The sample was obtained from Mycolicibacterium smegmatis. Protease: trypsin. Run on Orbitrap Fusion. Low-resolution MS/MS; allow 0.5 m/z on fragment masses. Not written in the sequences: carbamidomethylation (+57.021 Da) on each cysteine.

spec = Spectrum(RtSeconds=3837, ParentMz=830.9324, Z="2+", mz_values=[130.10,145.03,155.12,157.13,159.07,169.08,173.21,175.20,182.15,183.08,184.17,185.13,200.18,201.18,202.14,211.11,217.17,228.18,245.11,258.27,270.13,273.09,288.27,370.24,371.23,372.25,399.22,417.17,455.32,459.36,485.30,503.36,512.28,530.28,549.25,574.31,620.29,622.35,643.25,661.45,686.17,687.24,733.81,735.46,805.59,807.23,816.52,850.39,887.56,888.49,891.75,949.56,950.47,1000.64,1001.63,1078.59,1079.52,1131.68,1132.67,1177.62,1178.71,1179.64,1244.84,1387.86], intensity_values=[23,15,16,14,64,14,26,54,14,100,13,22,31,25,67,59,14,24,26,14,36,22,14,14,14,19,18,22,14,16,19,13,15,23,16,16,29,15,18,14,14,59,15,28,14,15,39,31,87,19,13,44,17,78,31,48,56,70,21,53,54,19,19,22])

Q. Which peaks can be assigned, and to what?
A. 175.20 y1 | 574.31 y5 | 816.52 y7 | 887.56 y8 | 1000.64 y9 | 1131.68 y10 | 1244.84 y11 | 159.07 b2 | 288.27 b3 | 417.17 b4 | 530.28 b5 | 661.45 b6 | 157.13 y1-H2O | 270.13 b3-H2O | 399.22 b4-H2O | 512.28 b5-H2O | 643.25 b6-H2O | 888.49 y8 isotope | 1001.63 y9 isotope | 1132.67 y10 isotope

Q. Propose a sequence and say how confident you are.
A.
  ASEELMIAEIEAAKR | almost certain, 99%

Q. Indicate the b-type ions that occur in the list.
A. b2, b3, b4, b5 and b6.

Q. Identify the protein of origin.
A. Chorismate synthase (aroC, A0QWQ9), residues 199 to 213.

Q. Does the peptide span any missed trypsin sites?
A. Yes, 1: after K14.